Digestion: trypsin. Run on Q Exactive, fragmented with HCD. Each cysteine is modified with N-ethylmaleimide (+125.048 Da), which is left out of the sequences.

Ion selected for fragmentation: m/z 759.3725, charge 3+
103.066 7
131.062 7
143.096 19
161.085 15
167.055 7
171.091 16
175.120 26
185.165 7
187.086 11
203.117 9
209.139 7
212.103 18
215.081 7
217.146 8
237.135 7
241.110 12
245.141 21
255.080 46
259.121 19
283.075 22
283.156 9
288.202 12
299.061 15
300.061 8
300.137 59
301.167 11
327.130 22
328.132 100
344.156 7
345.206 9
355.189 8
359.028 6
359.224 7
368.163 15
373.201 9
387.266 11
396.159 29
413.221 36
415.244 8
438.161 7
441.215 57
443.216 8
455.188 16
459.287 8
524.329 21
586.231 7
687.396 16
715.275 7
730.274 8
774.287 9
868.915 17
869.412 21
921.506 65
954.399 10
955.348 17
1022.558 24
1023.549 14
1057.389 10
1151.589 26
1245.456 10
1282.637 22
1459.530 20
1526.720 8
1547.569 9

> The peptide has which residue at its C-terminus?
Arginine, written R.

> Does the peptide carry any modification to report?
Nope.

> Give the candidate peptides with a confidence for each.
CVIVPNDQMETPHYHVLR
Confidence: 0.99

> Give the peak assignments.
y1: 175.120
int HV-28: 209.139
int PN: 212.103
int HV: 237.135
y2: 288.202
a2: 300.137
int PND: 327.130
b2: 328.132
y3: 387.266
a3: 413.221
b3: 441.215
int PNDQ: 455.188
y4: 524.329
int PNDQM: 586.231
y5: 687.396
int PNDQME: 715.275
y14^2: 868.915
y14^2+i: 869.412
y7: 921.506
y8: 1022.558
y9: 1151.589
y10: 1282.637

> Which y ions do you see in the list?
y1, y2, y3, y4, y5, y7, y8, y9, y10 and y14.